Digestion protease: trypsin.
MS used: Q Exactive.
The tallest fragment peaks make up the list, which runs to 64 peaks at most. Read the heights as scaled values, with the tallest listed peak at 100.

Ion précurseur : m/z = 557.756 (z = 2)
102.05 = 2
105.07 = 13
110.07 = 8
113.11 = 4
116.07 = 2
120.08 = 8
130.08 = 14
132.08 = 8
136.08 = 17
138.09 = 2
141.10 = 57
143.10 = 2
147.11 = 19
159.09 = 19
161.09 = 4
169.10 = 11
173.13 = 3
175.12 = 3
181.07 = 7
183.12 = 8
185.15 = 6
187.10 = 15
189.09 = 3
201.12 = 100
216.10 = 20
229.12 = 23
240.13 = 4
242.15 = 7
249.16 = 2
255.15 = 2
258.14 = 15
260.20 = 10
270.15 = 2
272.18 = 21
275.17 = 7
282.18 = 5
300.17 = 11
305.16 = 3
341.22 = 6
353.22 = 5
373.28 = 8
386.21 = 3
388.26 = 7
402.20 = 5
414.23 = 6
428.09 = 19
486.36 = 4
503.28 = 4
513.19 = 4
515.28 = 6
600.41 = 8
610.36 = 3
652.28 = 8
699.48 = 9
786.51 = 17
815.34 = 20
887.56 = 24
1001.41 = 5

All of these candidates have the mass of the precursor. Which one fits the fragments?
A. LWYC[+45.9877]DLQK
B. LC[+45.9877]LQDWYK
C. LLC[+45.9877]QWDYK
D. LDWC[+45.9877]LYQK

Selected: A, LWYC[+45.9877]DLQK. The b and y ion matches total 8 for A, 2 for B, 2 for C and 4 for D.

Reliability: near certain, 99%
Assignments: immonium Y = 136.08, y1 = 147.11, immonium W = 159.09, y2-NH3 = 258.14, a2 = 272.18, y2 = 275.17, b2 = 300.17, y3 = 388.26, internal-YC[+45.9877]D = 428.09, y4 = 503.28, y5 = 652.28, y6 = 815.34, y7 = 1001.41